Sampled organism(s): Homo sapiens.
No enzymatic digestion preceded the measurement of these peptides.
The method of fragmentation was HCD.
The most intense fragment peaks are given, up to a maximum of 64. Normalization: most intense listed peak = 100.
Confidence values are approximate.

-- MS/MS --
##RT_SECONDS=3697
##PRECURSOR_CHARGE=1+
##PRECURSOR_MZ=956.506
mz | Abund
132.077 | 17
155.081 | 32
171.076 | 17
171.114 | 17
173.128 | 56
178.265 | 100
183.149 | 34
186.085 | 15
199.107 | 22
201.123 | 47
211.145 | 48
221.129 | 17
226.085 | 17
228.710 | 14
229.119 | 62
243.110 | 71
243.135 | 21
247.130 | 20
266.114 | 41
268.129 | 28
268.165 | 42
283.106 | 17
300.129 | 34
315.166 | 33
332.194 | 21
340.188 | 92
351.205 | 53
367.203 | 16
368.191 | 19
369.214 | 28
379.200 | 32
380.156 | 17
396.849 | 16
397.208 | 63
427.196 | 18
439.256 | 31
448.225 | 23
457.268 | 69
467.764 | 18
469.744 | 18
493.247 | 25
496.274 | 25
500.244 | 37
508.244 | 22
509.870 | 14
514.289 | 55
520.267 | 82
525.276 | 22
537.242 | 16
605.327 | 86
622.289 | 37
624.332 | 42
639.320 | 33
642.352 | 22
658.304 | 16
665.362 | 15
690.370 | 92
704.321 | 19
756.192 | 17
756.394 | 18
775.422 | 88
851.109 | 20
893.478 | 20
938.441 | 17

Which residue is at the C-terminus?
V, that is, valine.

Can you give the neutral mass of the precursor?
It is 955.499 Da, since (m/z − 1.00728) × 1 gives that value.

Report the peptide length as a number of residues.
9 residues.

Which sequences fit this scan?
TVNQGPLEV (confidence 99%)

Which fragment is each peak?
173.13,a(2)
201.12,b(2)
229.12,y(2)-H2O
247.13,y(2)
268.17,internal GPL
300.13,internal NQG
315.17,b(3)
340.19,internal PLE
397.21,internal GPLE
439.26,y(4)-H2O
457.27,y(4)
496.27,y(5)-H2O
500.24,b(5)
514.29,y(5)
624.33,y(6)-H2O
642.35,y(6)
756.39,y(7)

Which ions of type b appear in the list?
b2, b3 and b5.

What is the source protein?
Dedicator of cytokinesis protein 6 (DOCK6, Q96HP0), residues 1941 to 1949; the same sequence is also encoded elsewhere (other genes: 2).